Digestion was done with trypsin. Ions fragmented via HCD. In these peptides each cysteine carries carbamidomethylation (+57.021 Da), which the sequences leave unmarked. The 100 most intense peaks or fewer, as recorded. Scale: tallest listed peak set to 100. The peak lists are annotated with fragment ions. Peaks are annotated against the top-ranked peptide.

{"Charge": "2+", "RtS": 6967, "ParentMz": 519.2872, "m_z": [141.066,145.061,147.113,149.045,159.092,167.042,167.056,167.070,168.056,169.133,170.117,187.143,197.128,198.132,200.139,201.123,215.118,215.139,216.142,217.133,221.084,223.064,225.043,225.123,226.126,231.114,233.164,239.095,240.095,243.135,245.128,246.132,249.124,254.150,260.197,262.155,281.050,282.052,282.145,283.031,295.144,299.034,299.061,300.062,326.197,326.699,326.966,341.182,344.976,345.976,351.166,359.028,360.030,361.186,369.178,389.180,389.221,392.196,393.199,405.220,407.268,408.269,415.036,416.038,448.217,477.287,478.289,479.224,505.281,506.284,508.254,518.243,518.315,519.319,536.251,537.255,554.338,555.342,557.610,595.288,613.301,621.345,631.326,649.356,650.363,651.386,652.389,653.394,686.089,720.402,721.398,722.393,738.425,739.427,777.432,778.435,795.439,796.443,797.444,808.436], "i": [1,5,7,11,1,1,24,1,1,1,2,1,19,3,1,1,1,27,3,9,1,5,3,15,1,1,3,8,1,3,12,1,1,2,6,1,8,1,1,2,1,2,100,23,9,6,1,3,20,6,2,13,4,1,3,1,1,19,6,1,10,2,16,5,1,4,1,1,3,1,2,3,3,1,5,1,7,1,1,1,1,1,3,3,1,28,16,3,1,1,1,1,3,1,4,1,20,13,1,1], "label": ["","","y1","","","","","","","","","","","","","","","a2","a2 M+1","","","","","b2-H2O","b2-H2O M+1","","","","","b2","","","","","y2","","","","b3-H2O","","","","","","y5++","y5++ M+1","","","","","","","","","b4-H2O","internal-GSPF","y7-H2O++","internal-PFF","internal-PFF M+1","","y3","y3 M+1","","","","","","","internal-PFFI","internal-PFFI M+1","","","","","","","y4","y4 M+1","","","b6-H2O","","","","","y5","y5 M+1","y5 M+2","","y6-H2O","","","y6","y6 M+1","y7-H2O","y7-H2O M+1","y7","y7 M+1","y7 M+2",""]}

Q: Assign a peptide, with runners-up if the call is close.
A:
1. ELGSPFFIK (prob. 99%)

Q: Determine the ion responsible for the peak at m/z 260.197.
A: What appears at m/z 260.197 is y2, namely the last 2 residues (IK), charge 1+.

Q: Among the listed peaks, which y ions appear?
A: y1, y2, y3, y4, y5, y6 and y7.

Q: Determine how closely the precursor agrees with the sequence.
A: m/z (calc) = 519.2869; error = +0.5 ppm.

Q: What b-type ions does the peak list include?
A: b2.